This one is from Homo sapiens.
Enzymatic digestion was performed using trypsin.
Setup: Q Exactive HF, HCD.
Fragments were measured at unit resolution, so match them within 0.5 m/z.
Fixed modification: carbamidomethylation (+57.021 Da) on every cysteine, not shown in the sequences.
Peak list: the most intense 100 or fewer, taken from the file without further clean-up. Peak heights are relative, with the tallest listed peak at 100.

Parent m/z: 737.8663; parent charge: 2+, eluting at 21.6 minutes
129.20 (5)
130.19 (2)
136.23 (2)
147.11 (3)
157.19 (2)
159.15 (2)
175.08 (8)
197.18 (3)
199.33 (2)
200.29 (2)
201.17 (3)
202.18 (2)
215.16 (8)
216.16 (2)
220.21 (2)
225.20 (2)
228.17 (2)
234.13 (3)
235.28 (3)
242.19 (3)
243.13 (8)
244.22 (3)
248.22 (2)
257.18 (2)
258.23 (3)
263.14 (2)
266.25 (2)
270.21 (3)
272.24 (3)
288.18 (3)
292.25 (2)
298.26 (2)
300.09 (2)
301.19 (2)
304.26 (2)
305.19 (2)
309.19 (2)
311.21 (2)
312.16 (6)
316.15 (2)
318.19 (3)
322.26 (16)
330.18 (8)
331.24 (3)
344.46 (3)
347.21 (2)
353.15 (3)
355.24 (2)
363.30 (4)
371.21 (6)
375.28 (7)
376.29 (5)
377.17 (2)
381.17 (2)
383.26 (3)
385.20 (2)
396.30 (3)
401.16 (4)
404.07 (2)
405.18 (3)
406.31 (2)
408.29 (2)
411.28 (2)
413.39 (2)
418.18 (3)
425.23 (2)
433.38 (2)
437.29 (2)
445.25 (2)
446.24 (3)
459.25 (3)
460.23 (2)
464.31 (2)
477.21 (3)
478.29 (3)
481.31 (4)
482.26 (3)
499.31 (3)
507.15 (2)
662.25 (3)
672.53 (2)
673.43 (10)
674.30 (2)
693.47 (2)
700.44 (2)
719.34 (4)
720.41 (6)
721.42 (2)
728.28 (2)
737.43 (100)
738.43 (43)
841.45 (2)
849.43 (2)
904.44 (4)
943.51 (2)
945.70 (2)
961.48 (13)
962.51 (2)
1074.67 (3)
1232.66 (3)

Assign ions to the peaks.
129.20	y1-H2O
136.23	immonium Y
147.11	y1
215.16	a2
225.20	b2-H2O
234.13	y2
243.13	b2
312.16	b3-H2O
330.18	b3
353.15	y3-H2O
371.21	y3
383.26	b4-H2O
401.16	b4
499.31	y4
662.25	y5
904.44	y8
961.48	y9
962.51	y9 M+1
1074.67	y10
1232.66	y12

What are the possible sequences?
{"IESAIGGNAYQHSK": "99%"}

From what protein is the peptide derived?
Dynein light chain Tctex-type 1 (DYNLT1, P63172), residues 25 to 38.

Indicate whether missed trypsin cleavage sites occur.
No.

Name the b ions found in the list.
b2, b3 and b4.

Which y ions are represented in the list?
y1, y2, y3, y4, y5, y8, y9, y10 and y12.